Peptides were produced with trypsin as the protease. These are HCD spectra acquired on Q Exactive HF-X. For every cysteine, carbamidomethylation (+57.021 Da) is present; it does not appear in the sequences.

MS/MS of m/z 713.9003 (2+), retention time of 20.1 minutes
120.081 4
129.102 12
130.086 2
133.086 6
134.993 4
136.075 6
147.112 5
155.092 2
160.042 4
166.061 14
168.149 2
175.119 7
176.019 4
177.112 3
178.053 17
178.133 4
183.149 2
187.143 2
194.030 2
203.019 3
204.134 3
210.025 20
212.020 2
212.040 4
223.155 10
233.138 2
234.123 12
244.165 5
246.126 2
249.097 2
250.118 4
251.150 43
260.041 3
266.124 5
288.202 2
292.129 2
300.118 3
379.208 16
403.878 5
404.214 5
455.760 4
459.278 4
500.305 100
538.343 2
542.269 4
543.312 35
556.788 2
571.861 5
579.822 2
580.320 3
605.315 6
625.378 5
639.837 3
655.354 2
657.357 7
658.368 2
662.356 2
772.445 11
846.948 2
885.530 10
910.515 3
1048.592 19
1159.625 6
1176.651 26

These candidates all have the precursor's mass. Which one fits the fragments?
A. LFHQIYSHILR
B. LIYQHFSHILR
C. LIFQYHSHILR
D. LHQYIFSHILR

Pick D, LHQYIFSHILR. In terms of matched b and y ions, the counts are 5 for A, 7 for B, 5 for C and 13 for D.

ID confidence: 99%
Annotated peaks: 175.119: y1+, 288.202: y2+, 538.343: y4+, 625.378: y5+, 772.445: y6+, 885.530: y7+, 1048.592: y8+, 1176.651: y9+, 657.357: y10++, 251.150: b2+, 379.208: b3+, 542.269: b4+, 655.354: b5+, 1159.625: y9-NH3+, 579.822: y9-H2O++, 580.320: y9-NH3++, 233.138: b2-H2O+, 223.155: a2+, 120.081: immonium F, 136.075: immonium Y